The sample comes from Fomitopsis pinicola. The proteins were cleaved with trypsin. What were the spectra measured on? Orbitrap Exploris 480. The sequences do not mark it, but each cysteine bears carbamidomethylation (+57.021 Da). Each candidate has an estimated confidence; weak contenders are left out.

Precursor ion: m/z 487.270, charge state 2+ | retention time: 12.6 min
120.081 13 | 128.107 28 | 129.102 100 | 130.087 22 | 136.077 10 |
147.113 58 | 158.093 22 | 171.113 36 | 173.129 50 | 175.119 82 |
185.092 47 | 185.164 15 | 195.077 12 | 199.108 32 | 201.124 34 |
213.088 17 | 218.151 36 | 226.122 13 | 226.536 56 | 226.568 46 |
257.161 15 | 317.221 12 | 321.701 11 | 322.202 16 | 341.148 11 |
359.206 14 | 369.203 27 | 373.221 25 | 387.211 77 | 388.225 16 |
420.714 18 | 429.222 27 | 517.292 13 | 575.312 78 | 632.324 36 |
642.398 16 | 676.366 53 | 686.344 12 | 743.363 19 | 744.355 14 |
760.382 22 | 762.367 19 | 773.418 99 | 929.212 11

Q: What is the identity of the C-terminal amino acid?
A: R, arginine.

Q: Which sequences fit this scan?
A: VTPTTTPTR, 98%

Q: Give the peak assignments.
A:
773.418: y7
175.119: y1
575.312: y5
387.211: y7^2
676.366: y6
173.129: a2
201.124: b2
429.222: y8-NH3^2
373.221: y3
158.093: y1-NH3
Likely also present: DPQDAEVAK (2+, m/z 486.74): y1 147.113, b2 213.088, y2 218.151, y3 317.221, b3 341.148, y6 632.324, y7 760.382